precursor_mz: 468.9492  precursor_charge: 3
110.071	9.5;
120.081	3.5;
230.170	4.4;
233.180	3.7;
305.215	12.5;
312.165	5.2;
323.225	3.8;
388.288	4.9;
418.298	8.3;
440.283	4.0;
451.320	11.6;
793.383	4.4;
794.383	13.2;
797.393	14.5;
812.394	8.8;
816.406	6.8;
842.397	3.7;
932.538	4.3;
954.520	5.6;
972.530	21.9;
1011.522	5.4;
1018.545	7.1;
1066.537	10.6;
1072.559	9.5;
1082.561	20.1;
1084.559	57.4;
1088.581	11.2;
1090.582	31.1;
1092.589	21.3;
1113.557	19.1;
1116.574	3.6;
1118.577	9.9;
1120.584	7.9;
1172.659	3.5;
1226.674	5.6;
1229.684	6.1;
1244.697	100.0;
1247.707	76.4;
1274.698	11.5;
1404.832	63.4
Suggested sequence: unassigned
Neutral mass: 1403.826 Da

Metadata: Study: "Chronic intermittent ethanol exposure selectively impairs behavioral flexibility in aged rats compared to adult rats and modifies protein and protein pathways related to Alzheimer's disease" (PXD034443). This sample is of Rattus norvegicus origin. The proteins underwent trypsin digestion. The instrument was Q Exactive HF.